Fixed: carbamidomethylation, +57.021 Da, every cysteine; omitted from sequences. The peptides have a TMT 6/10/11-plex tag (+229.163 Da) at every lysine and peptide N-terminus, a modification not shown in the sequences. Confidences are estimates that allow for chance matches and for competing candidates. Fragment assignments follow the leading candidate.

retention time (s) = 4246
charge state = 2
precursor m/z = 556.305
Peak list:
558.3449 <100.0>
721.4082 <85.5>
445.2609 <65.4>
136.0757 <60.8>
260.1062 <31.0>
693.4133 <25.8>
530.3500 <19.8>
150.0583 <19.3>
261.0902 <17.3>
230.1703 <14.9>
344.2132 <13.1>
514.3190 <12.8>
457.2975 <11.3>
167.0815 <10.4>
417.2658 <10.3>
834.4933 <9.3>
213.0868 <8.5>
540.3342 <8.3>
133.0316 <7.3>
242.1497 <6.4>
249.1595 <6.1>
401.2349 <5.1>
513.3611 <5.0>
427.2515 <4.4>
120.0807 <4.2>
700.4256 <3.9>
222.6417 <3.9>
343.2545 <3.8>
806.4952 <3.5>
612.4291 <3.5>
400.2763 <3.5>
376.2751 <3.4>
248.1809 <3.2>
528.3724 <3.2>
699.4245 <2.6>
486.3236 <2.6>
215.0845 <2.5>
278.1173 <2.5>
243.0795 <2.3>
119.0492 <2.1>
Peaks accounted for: y1 150.0583, y2 278.1173, b1 344.2132, b2 445.2609, b3 558.3449, b4 721.4082, b5 834.4933, y2-H2O 260.1062, y2-NH3 261.0902, b2-H2O 427.2515, b3-H2O 540.3342, a2 417.2658, a3 530.3500, a4 693.4133, a5 806.4952, int. LQ 242.1497, imm. Y 136.0757, cleaved tag 230.1703
Shortlist:
#1 NTLYLQM, 99%
Modified residues: only the fixed ones
Theoretical neutral mass: 1110.5946 Da
Backbone bonds with an ion: 6 of 6
Precursor neutral mass: 1110.595 Da
Termini: one end was not made by the enzyme
Order not shown by the fragments: none

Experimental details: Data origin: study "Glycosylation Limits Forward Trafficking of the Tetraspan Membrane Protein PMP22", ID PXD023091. Organism: Homo sapiens. Sample conditions: strain: HEK293; material: cell lysate; treatment: anti-myc co-immunoprecipitation (PMP22 bait); extract: anti-myc immunoprecipitate; method: TMT 6-plex, MudPIT LC-MS/MS. Cleavage enzyme: trypsin. Fragmentation | HCD.